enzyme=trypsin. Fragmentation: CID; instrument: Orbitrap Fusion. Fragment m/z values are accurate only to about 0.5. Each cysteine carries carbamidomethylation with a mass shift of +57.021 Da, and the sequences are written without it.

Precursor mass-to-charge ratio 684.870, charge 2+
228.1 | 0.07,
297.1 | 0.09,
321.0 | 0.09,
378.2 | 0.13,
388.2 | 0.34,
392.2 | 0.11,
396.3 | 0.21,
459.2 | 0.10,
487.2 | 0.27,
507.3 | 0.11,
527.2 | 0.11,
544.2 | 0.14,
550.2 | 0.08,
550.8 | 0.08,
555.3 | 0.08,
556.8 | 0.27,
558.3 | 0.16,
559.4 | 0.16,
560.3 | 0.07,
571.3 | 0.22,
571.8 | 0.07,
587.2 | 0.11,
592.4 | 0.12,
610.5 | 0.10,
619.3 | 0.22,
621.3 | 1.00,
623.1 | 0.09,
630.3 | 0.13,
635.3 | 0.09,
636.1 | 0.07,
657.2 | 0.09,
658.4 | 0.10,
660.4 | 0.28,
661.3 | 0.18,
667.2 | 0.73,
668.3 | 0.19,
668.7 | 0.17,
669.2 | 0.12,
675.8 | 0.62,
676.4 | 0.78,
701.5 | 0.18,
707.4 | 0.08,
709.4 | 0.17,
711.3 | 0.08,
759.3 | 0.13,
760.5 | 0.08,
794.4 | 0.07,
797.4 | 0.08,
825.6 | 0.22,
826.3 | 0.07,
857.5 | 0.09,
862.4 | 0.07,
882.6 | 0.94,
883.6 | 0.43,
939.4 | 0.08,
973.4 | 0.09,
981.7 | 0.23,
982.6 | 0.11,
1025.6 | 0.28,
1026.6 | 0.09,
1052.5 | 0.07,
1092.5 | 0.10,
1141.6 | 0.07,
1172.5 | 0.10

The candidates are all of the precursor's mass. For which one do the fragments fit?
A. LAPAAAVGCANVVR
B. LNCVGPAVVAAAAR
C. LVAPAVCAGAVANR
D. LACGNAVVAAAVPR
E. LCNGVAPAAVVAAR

The peptide is LNCVGPAVVAAAAR (B). Totals of matched b and y ions: 6 for A, 13 for B, 4 for C, 3 for D and 7 for E.

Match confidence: 99%
Labelled peaks: 558.3 [y6], 825.6 [y9], 882.6 [y10], 981.7 [y11], 1141.6 [y12], 571.3 [y12²⁺], 487.2 [b4], 544.2 [b5], 1052.5 [b11], 527.2 [b5-NH3], 794.4 [b8-NH3], 388.2 [b3 or y4], 459.2 [y5 or a4], 675.8 [p-H2O²⁺], 883.6 [y10+i], 982.6 [y11+i]